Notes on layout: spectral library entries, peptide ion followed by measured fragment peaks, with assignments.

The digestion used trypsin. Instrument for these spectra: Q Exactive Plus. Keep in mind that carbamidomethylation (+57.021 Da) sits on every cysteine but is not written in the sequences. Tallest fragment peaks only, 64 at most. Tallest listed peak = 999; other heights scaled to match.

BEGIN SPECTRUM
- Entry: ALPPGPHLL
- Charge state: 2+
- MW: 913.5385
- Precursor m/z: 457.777
Peak m/z  Int.      Ion
=============================
66.19     22
66.19     66
69.07     25
70.07     571       imm(P)
72.08     235
84.04     23
84.08     173
86.09     41
86.10     999       imm(L/I)
87.06     28
101.07    22
102.06    22
110.07    92        imm(H)
120.08    363
129.10    244
130.09    84
131.08    79
132.10    23        y1
136.08    134
147.11    141
157.13    240       a2
159.09    24
173.13    177
175.09    24
185.13    91        b2
199.18    23
201.12    85
243.63    92
245.19    33        y2
365.72    211       y7²⁺
486.24    213       int PPGPH
502.27    93        int PGPHL
536.32    38        y5
566.29    26
633.37    314       y6
727.41    30
730.42    206       y7
END SPECTRUM
Estimated confidence: 0.98

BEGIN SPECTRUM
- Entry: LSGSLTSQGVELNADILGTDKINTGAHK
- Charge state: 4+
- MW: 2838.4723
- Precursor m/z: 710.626
Peak m/z  Int.      Ion
=============================
197.13    109       int LT-H2O
199.18    217       int IL-CO
200.14    76        int LN-CO
201.12    208       b2
215.14    102       int LT
227.17    217       int IL
228.13    243       int LN
230.08    76
235.11    999
240.13    117       b3-H2O
258.14    236       b3
276.16    128
279.13    438
284.17    245       y2
301.11    221       int NAD
327.16    201       b4-H2O
345.18    98        b4
357.18    82        int ELN
361.18    96
389.24    84
397.17    88
410.20    110
414.20    237       int QGVE
428.21    101       int ELNA
458.26    83        b5
503.28    112
513.28    87        y5
523.28    82
543.24    77
562.30    77        y11-H2O²⁺
571.30    249       y11²⁺
611.32    89
618.31    577
627.32    254       y6
627.84    77        y12²⁺
646.32    80
684.38    87        y13²⁺
740.40    83        y7
741.90    84        y14²⁺
742.40    91        y14²⁺+i
777.42    286       y15²⁺
795.41    77
804.39    246
813.41    229       b9-H2O
825.43    124       y16-H2O²⁺
831.42    322       b9
834.44    300       y16²⁺
868.49    126       y8
890.39    81
890.98    272       y17²⁺
912.48    94        b10-H2O
946.49    91        y18-H2O²⁺
955.50    252       y18²⁺
962.43    86
983.53    85        y9
995.50    103
1041.53   132       b11-H2O
1059.54   239       b11
1066.49   224
1084.57   102       y10
1123.60   245       y11-H2O
1141.60   783       y11
1172.61   77        b12
1254.69   512       y12
END SPECTRUM
Estimated confidence: 0.99